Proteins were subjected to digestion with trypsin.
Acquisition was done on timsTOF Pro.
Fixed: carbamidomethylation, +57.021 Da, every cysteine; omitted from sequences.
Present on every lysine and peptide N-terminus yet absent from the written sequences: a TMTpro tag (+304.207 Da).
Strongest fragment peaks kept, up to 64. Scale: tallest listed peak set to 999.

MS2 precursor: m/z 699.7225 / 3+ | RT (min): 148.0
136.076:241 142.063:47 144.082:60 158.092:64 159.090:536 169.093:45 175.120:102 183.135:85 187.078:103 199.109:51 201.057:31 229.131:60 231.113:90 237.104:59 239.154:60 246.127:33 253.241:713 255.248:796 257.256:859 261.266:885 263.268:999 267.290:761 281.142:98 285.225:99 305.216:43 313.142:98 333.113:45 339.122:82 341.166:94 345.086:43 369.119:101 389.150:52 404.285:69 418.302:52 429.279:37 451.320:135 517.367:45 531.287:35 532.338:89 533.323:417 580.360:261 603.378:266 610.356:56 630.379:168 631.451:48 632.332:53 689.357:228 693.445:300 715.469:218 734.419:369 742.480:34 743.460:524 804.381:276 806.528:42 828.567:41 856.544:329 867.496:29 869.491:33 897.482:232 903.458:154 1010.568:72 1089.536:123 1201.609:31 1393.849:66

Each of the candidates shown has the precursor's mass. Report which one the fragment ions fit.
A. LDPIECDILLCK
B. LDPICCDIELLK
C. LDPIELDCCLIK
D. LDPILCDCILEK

D fits best. For the b and y ions, the match counts are 5 for A, 6 for B, 5 for C and 9 for D.

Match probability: 0.99
What each peak is:
451.320	y1
580.360	y2
693.445	y3
806.528	y4
418.302	b1
533.323	b2
630.379	b3
743.460	b4
856.544	b5
715.469	a4
305.216	intact tag
Apparently also in the isolation window: VQAMYIWVDGTGEGLR, charge 3, m/z 700.36; its peaks: y1 175.120, y5 531.287, b2 532.338, b3 603.378, y6 632.332, y7 689.357, b4 734.419, y8 804.381, b5 897.482, b6 1010.568, y10 1089.536